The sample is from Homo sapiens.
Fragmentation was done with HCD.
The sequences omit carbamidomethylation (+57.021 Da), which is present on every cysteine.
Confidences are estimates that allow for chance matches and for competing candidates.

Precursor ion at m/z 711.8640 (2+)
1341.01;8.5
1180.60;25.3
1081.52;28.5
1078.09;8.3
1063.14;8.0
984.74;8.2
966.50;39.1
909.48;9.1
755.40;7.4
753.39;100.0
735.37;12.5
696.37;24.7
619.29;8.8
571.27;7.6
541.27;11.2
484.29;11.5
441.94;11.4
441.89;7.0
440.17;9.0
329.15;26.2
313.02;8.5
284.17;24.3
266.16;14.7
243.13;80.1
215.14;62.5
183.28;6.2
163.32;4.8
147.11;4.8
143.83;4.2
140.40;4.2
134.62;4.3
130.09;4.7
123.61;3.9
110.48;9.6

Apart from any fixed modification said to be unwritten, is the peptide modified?
Negative.

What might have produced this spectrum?
IEVDGGVGPDTVHK
Certainty: confident, 99%
Runners-up: none

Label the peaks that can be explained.
753.39 y(7)
243.13 b(2)
215.14 a(2)
966.50 y(10)
1081.52 y(11)
329.15 int(VDGG)
1180.60 y(12)
696.37 y(6)
284.17 y(2)
266.16 y(2)-H2O
735.37 y(7)-H2O
484.29 y(4)
541.27 y(11)++
909.48 y(9)
571.27 b(6)
147.11 y(1)
130.09 y(1)-NH3

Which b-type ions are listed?
b2 and b6.

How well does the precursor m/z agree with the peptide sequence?
Error in ppm: -1.1 (calculated m/z 711.8648).

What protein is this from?
Ribulose-phosphate 3-epimerase (RPE, Q96AT9), residues 172 to 185.